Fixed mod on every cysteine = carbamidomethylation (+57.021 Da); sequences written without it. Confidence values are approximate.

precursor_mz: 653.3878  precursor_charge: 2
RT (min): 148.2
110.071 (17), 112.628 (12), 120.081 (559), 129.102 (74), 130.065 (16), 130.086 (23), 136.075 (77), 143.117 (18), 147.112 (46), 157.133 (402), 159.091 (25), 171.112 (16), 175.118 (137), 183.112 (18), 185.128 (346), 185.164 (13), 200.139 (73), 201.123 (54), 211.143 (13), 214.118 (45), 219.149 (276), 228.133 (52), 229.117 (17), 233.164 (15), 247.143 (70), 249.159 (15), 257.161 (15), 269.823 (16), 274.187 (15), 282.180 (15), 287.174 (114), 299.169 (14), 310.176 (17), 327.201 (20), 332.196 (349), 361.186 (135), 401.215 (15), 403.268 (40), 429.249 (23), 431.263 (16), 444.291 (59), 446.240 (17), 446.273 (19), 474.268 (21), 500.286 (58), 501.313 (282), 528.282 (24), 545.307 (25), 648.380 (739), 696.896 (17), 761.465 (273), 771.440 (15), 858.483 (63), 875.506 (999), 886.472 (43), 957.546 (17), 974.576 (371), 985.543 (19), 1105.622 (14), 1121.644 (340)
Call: AIFVNIFGGIVR
Assignment confidence: near certain
Modifications: none
Elemental formula: C63H100N16O14
Monoisotopic mass: 1304.7605 Da
Error: +0.4 ppm
Matched intensity: 87%
Bond coverage: 9 of 11
Observed mass: 1304.761 Da
Annotation: y(8) = 875.506 | y(6) = 648.380 | immonium F = 120.081 | a(2) = 157.133 | y(9) = 974.576 | b(3) = 332.196 | b(2) = 185.128 | y(10) = 1121.644 | y(5) = 501.313 | internal FV-CO = 219.149 | y(7) = 761.465 | y(1) = 175.118 | internal FVN = 361.186 | internal NI-CO = 200.139 | internal FV = 247.143 | y(8)-NH3 = 858.483 | y(4) = 444.291 | internal NI = 228.133 | internal VN = 214.118 | a(4) = 403.268 | b(5) = 545.307 | b(5)-NH3 = 528.282 | internal IFVN = 474.268 | internal VNI = 327.201 | internal GI-CO = 143.117 | y(9)-NH3 = 957.546 | internal GI = 171.112 | b(4) = 431.263 | y(2)-NH3 = 257.161 | y(2) = 274.187

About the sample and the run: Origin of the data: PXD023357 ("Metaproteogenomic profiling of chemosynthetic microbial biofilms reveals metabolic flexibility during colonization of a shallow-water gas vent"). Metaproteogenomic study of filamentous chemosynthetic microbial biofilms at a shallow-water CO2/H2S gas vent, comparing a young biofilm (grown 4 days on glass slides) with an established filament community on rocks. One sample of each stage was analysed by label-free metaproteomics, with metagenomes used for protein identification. Sample details: organism: microbial mat metagenome (Epsilon- and Gammaproteobacteria); material: filamentous microbial biofilm; setting: shallow-water marine gas vent, about 3 m depth; extract: total protein, Laemmli buffer and urea, in-gel trypsin digest; method: label-free nanoLC-MS/MS, C18, Q Exactive HF, data-dependent acquisition. The proteins underwent trypsin digestion.